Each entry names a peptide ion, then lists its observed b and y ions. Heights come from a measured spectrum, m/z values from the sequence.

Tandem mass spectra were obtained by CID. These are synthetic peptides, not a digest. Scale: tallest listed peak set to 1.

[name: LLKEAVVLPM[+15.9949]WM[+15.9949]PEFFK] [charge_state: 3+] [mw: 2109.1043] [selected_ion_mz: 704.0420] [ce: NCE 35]
productMz:221.128; h:0.01; assignment:y3^2 / productMz:227.175; h:0.01; assignment:b2 / productMz:278.179; h:0.01; assignment:b5^2 / productMz:294.181; h:0.01; assignment:y2 / productMz:334.176; h:0.01; assignment:y5^2 / productMz:355.270; h:0.01; assignment:b3 / productMz:377.247; h:0.01; assignment:b7^2 / productMz:407.694; h:0.01; assignment:y6^2 / productMz:433.789; h:0.02; assignment:b8^2 / productMz:441.250; h:0.01; assignment:y3 /
productMz:482.315; h:0.01; assignment:b9^2 / productMz:484.313; h:0.01; assignment:b4 / productMz:500.733; h:0.02; assignment:y7^2 / productMz:555.350; h:0.02; assignment:b5 / productMz:555.833; h:0.02; assignment:b10^2 / productMz:570.292; h:0.01; assignment:y4 / productMz:574.251; h:0.01; assignment:y8^2 / productMz:622.778; h:1.00; assignment:y9^2 / productMz:648.873; h:0.01; assignment:b11^2 / productMz:654.419; h:0.04; assignment:b6 /
productMz:667.345; h:0.09; assignment:y5 / productMz:679.320; h:0.26; assignment:y10^2 / productMz:722.391; h:0.03; assignment:b12^2 / productMz:728.854; h:0.01; assignment:y11^2 / productMz:753.487; h:0.18; assignment:b7 / productMz:778.388; h:0.01; assignment:y12^2 / productMz:814.380; h:0.02; assignment:y6 / productMz:866.571; h:0.38; assignment:b8 / productMz:908.972; h:0.02; assignment:b15^2 / productMz:963.624; h:0.01; assignment:b9 /
productMz:982.507; h:0.02; assignment:b16^2 / productMz:999.017; h:0.01; assignment:y16^2 / productMz:1000.460; h:0.04; assignment:y7 / productMz:1110.659; h:0.01; assignment:b10 / productMz:1147.495; h:0.01; assignment:y8 / productMz:1244.548; h:0.07; assignment:y9 / productMz:1296.738; h:0.01; assignment:b11 / productMz:1357.632; h:0.01; assignment:y10

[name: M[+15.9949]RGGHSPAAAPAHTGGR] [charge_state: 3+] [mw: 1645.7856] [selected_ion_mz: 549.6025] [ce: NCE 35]
productMz:175.119; h:0.01; assignment:y1 / productMz:232.140; h:0.03; assignment:y2 / productMz:264.138; h:0.08; assignment:y5^2 / productMz:278.126; h:0.01; assignment:b5^2 / productMz:289.162; h:0.03; assignment:y3 / productMz:321.642; h:0.08; assignment:b6^2 / productMz:348.183; h:0.19; assignment:y7^2 / productMz:361.165; h:0.03; assignment:b3 / productMz:370.169; h:0.05; assignment:b7^2 / productMz:383.701; h:0.07; assignment:y8^2 /
productMz:390.210; h:0.06; assignment:y4 / productMz:405.687; h:0.16; assignment:b8^2 / productMz:418.187; h:0.01; assignment:b4 / productMz:419.220; h:0.03; assignment:y9^2 / productMz:441.206; h:0.45; assignment:b9^2 / productMz:454.738; h:0.02; assignment:y10^2 / productMz:476.725; h:0.67; assignment:b10^2 / productMz:503.265; h:0.32; assignment:y11^2 / productMz:525.251; h:0.05; assignment:b11^2 / productMz:527.268; h:0.15; assignment:y5 /
productMz:555.246; h:0.02; assignment:b5 / productMz:560.769; h:0.04; assignment:b12^2 / productMz:598.306; h:0.09; assignment:y6 / productMz:615.310; h:0.02; assignment:y13^2 / productMz:629.299; h:0.04; assignment:b13^2 / productMz:642.278; h:0.21; assignment:b6 / productMz:672.332; h:0.01; assignment:y15^2 / productMz:679.823; h:0.05; assignment:b14^2 / productMz:695.358; h:1.00; assignment:y7 / productMz:708.333; h:0.01; assignment:b15^2 /
productMz:739.330; h:0.01; assignment:b7 / productMz:750.382; h:0.01; assignment:y16^2 / productMz:766.395; h:0.17; assignment:y8 / productMz:810.368; h:0.01; assignment:b8 / productMz:837.433; h:0.13; assignment:y9 / productMz:881.405; h:0.03; assignment:b9 / productMz:908.470; h:0.01; assignment:y10 / productMz:952.442; h:0.19; assignment:b10 / productMz:1005.522; h:0.05; assignment:y11

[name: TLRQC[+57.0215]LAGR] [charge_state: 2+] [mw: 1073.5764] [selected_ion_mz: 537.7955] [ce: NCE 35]
productMz:175.119; h:0.15; assignment:y1 / productMz:215.139; h:0.20; assignment:b2 / productMz:232.140; h:0.16; assignment:y2 / productMz:250.153; h:0.01; assignment:b4^2 / productMz:303.178; h:0.16; assignment:y3 / productMz:330.168; h:0.01; assignment:b5^2 / productMz:371.240; h:0.29; assignment:b3 / productMz:386.710; h:0.03; assignment:b6^2 / productMz:416.262; h:0.19; assignment:y4 / productMz:422.229; h:0.28; assignment:b7^2 /
productMz:430.730; h:0.19; assignment:y7^2 / productMz:487.272; h:0.18; assignment:y8^2 / productMz:499.299; h:0.22; assignment:b4 / productMz:576.292; h:0.25; assignment:y5 / productMz:659.329; h:0.14; assignment:b5 / productMz:704.351; h:0.77; assignment:y6 / productMz:772.413; h:0.26; assignment:b6 / productMz:843.451; h:1.00; assignment:b7 / productMz:860.452; h:0.02; assignment:y7 / productMz:900.472; h:0.47; assignment:b8

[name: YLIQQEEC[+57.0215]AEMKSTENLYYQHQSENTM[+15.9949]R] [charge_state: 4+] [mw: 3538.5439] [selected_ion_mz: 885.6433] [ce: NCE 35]
productMz:277.155; h:0.08; assignment:b2 / productMz:377.163; h:0.01; assignment:y6^2 / productMz:390.239; h:0.03; assignment:b3 / productMz:423.202; h:0.01; assignment:y3 / productMz:441.193; h:0.01; assignment:y7^2 / productMz:491.546; h:0.01; assignment:y11^3 / productMz:509.722; h:0.02; assignment:y8^2 / productMz:518.297; h:0.02; assignment:b4 / productMz:529.240; h:0.01; assignment:y12^3 / productMz:537.245; h:0.02; assignment:y4 /
productMz:567.255; h:0.01; assignment:y13^3 / productMz:610.269; h:0.01; assignment:y14^3 / productMz:643.951; h:0.01; assignment:y15^3 / productMz:646.356; h:0.04; assignment:b5 / productMz:655.283; h:0.03; assignment:y10^2 / productMz:666.288; h:0.01; assignment:y5 / productMz:715.660; h:0.03; assignment:y17^3 / productMz:736.815; h:0.06; assignment:y11^2 / productMz:753.320; h:0.05; assignment:y6 / productMz:759.341; h:0.08; assignment:y18^3 /
productMz:775.398; h:0.03; assignment:b6 / productMz:793.357; h:0.02; assignment:y12^2 / productMz:802.355; h:0.04; assignment:y19^3 / productMz:826.034; h:0.04; assignment:y20^3 / productMz:850.378; h:0.08; assignment:y13^2 / productMz:856.387; h:0.01; assignment:b14^2 / productMz:879.377; h:0.01; assignment:y21^3 / productMz:881.378; h:0.01; assignment:y7 / productMz:904.441; h:0.02; assignment:b7 / productMz:914.900; h:0.04; assignment:y14^2 /
productMz:920.908; h:0.01; assignment:b15^2 / productMz:922.392; h:0.21; assignment:y22^3 / productMz:929.751; h:0.01; assignment:b22^3 / productMz:958.762; h:0.01; assignment:b23^3 / productMz:965.406; h:0.52; assignment:y23^3 / productMz:965.423; h:0.52; assignment:y15^2 / productMz:977.930; h:0.02; assignment:b16^2 / productMz:1001.776; h:0.01; assignment:b24^3 / productMz:1008.092; h:0.60; assignment:y24^3 / productMz:1008.939; h:0.55; assignment:y16^2 /
productMz:1018.437; h:0.02; assignment:y8 / productMz:1034.472; h:0.02; assignment:b17^2 / productMz:1039.790; h:0.06; assignment:b25^3 / productMz:1064.472; h:0.01; assignment:b8 / productMz:1072.987; h:0.02; assignment:y17^2 / productMz:1073.473; h:0.02; assignment:b26^3 / productMz:1088.473; h:1.00; assignment:y26^3 / productMz:1116.003; h:0.03; assignment:b18^2 / productMz:1122.485; h:0.01; assignment:b27^3 / productMz:1126.167; h:0.02; assignment:y27^3 /
productMz:1135.509; h:0.03; assignment:b9 / productMz:1138.507; h:0.02; assignment:y18^2 / productMz:1146.496; h:0.01; assignment:y9 / productMz:1203.028; h:0.01; assignment:y19^2 / productMz:1261.564; h:0.01; assignment:b20^2 / productMz:1264.551; h:0.03; assignment:b10 / productMz:1309.559; h:0.01; assignment:y10 / productMz:1318.562; h:0.01; assignment:y21^2 / productMz:1383.084; h:0.01; assignment:y22^2 / productMz:1394.123; h:0.01; assignment:b22^2 /
productMz:1395.592; h:0.01; assignment:b11 / productMz:1447.605; h:0.02; assignment:y23^2 / productMz:1511.634; h:0.01; assignment:y24^2 / productMz:1523.687; h:0.01; assignment:b12 / productMz:1575.663; h:0.01; assignment:y25^2 / productMz:1585.706; h:0.01; assignment:y12 / productMz:1699.749; h:0.01; assignment:y13 / productMz:1954.852; h:0.01; assignment:b16

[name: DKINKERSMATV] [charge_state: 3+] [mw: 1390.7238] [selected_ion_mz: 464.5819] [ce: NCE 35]
productMz:219.134; h:0.07; assignment:y2 / productMz:244.129; h:0.02; assignment:b2 / productMz:290.171; h:0.01; assignment:y3 / productMz:300.179; h:0.01; assignment:b5^2 / productMz:357.213; h:0.02; assignment:b3 / productMz:364.701; h:0.01; assignment:b6^2 / productMz:397.197; h:0.01; assignment:y7^2 / productMz:442.751; h:0.01; assignment:b7^2 / productMz:471.256; h:0.01; assignment:b4 / productMz:486.267; h:0.01; assignment:b8^2 /
productMz:508.244; h:0.02; assignment:y5 / productMz:518.266; h:0.03; assignment:y9^2 / productMz:551.787; h:0.07; assignment:b9^2 / productMz:574.808; h:0.19; assignment:y10^2 / productMz:587.306; h:0.27; assignment:b10^2 / productMz:599.351; h:0.01; assignment:b5 / productMz:637.830; h:1.00; assignment:b11^2 / productMz:664.345; h:0.01; assignment:y6 / productMz:728.394; h:0.01; assignment:b6 / productMz:793.387; h:0.01; assignment:y7 /
productMz:884.495; h:0.01; assignment:b7 / productMz:921.482; h:0.01; assignment:y8 / productMz:1035.525; h:0.01; assignment:y9

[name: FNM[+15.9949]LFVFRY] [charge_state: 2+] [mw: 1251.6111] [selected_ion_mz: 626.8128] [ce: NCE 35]
productMz:182.081; h:0.01; assignment:y1 / productMz:262.119; h:0.24; assignment:b2 / productMz:338.182; h:0.35; assignment:y2 / productMz:366.197; h:0.01; assignment:y5^2 / productMz:409.154; h:0.35; assignment:b3 / productMz:422.739; h:0.01; assignment:y6^2 / productMz:485.251; h:0.84; assignment:y3 / productMz:496.257; h:0.23; assignment:y7^2 / productMz:522.238; h:0.45; assignment:b4 / productMz:536.276; h:0.70; assignment:b8^2 /
productMz:553.279; h:0.13; assignment:y8^2 / productMz:584.319; h:0.87; assignment:y4 / productMz:669.307; h:0.21; assignment:b5 / productMz:731.388; h:1.00; assignment:y5 / productMz:768.375; h:0.17; assignment:b6 / productMz:844.472; h:0.55; assignment:y6 / productMz:915.443; h:0.10; assignment:b7 / productMz:991.507; h:0.30; assignment:y7 / productMz:1071.544; h:0.03; assignment:b8 / productMz:1105.550; h:0.02; assignment:y8

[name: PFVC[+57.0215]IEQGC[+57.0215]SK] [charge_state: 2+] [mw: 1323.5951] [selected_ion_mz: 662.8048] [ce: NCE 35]
productMz:234.145; h:0.04; assignment:y2 / productMz:245.128; h:0.35; assignment:b2 / productMz:290.131; h:0.01; assignment:y5^2 / productMz:344.197; h:0.20; assignment:b3 / productMz:394.175; h:0.04; assignment:y3 / productMz:411.195; h:0.01; assignment:y7^2 / productMz:451.197; h:0.24; assignment:y4 / productMz:491.210; h:0.04; assignment:y8^2 / productMz:504.228; h:0.18; assignment:b4 / productMz:540.744; h:0.06; assignment:y9^2 /
productMz:579.255; h:0.21; assignment:y5 / productMz:614.278; h:0.06; assignment:y10^2 / productMz:617.312; h:0.23; assignment:b5 / productMz:708.298; h:0.50; assignment:y6 / productMz:746.354; h:0.17; assignment:b6 / productMz:821.382; h:0.40; assignment:y7 / productMz:874.413; h:0.12; assignment:b7 / productMz:931.434; h:0.03; assignment:b8 / productMz:981.413; h:1.00; assignment:y8 / productMz:1080.481; h:0.91; assignment:y9 /
productMz:1091.465; h:0.06; assignment:b9 / productMz:1178.497; h:0.05; assignment:b10 / productMz:1227.550; h:0.11; assignment:y10

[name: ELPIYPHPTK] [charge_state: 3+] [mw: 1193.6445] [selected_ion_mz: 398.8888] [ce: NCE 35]
productMz:124.584; h:0.01; assignment:y2^2 / productMz:147.113; h:0.01; assignment:y1 / productMz:173.110; h:0.01; assignment:y3^2 / productMz:241.640; h:0.01; assignment:y4^2 / productMz:243.134; h:0.05; assignment:b2 / productMz:248.160; h:0.01; assignment:y2 / productMz:290.166; h:0.09; assignment:y5^2 / productMz:340.187; h:0.01; assignment:b3 / productMz:345.213; h:0.01; assignment:y3 / productMz:371.698; h:0.65; assignment:y6^2 /
productMz:428.240; h:0.07; assignment:y7^2 / productMz:453.271; h:0.01; assignment:b4 / productMz:474.253; h:0.01; assignment:b8^2 / productMz:476.766; h:1.00; assignment:y8^2 / productMz:482.272; h:0.01; assignment:y4 / productMz:524.777; h:0.01; assignment:b9^2 / productMz:533.308; h:0.02; assignment:y9^2 / productMz:579.325; h:0.01; assignment:y5 / productMz:742.388; h:0.01; assignment:y6 / productMz:947.499; h:0.01; assignment:b8

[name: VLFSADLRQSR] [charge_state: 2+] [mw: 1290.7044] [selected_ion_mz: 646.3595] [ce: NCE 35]
productMz:213.160; h:0.07; assignment:b2 / productMz:262.151; h:0.03; assignment:y2 / productMz:330.201; h:1.00; assignment:y5^2 / productMz:360.228; h:0.05; assignment:b3 / productMz:387.714; h:0.06; assignment:y6^2 / productMz:390.210; h:0.16; assignment:y3 / productMz:423.233; h:0.03; assignment:y7^2 / productMz:447.260; h:0.03; assignment:b4 / productMz:518.297; h:0.03; assignment:b5 / productMz:540.283; h:0.29; assignment:y9^2 /
productMz:546.311; h:0.04; assignment:y4 / productMz:559.304; h:0.04; assignment:b10^2 / productMz:596.825; h:0.09; assignment:y10^2 / productMz:633.324; h:0.15; assignment:b6 / productMz:659.395; h:0.57; assignment:y5 / productMz:746.408; h:0.03; assignment:b7 / productMz:774.422; h:0.07; assignment:y6 / productMz:845.459; h:0.03; assignment:y7 / productMz:902.509; h:0.07; assignment:b8 / productMz:932.491; h:0.05; assignment:y8 /
productMz:1030.568; h:0.03; assignment:b9 / productMz:1079.559; h:0.03; assignment:y9 / productMz:1117.600; h:0.11; assignment:b10

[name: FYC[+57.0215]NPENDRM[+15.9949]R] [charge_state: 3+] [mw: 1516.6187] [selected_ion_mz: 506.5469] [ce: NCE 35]
productMz:175.119; h:0.01; assignment:y1 / productMz:239.631; h:0.01; assignment:y3^2 / productMz:297.145; h:0.01; assignment:y4^2 / productMz:311.139; h:0.09; assignment:b2 / productMz:322.154; h:0.01; assignment:y2 / productMz:354.166; h:0.01; assignment:y5^2 / productMz:467.214; h:0.08; assignment:y7^2 / productMz:471.170; h:0.05; assignment:b3 / productMz:478.255; h:0.01; assignment:y3 / productMz:524.235; h:0.14; assignment:y8^2 /
productMz:585.213; h:0.01; assignment:b4 / productMz:593.282; h:0.01; assignment:y4 / productMz:604.251; h:1.00; assignment:y9^2 / productMz:672.261; h:0.01; assignment:b10^2 / productMz:682.265; h:0.01; assignment:b5 / productMz:685.782; h:0.14; assignment:y10^2 / productMz:707.325; h:0.01; assignment:y5 / productMz:811.308; h:0.01; assignment:b6 / productMz:836.368; h:0.01; assignment:y6 / productMz:1040.378; h:0.01; assignment:b8